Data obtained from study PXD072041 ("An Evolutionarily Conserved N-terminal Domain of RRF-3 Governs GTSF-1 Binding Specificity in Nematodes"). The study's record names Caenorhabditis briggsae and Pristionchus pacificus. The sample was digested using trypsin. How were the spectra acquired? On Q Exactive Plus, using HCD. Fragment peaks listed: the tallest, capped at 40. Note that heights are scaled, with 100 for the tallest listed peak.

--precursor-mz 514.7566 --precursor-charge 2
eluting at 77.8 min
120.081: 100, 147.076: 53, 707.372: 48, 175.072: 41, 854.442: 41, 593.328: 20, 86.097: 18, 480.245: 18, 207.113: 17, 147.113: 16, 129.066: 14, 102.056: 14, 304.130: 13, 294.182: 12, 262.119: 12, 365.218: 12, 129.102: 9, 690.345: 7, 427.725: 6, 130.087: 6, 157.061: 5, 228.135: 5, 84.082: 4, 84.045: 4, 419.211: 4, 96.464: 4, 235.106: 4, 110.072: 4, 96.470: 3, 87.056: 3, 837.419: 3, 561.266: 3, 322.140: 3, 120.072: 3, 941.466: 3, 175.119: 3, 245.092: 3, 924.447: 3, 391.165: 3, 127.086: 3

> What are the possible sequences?
SSFNLDAFK
Confidence in the match: 99%

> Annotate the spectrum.
84.082: imm. K-NH3; 86.097: imm. L/I; 87.056: imm. N; 120.081: imm. F; 129.102: y1-H2O; 130.087: y1-NH3; 147.076: a2; 147.113: y1; 157.061: b2-H2O; 175.072: b2; 207.113: int(SF-CO); 228.135: int(NL); 235.106: int(SF); 262.119: int(FN); 294.182: y2; 304.130: b3-H2O; 322.140: b3; 365.218: y3; 419.211: y7-NH3^2; 427.725: y7^2; 480.245: y4; 593.328: y5; 690.345: y6-NH3; 707.372: y6; 837.419: y7-NH3; 854.442: y7; 924.447: y8-NH3; 941.466: y8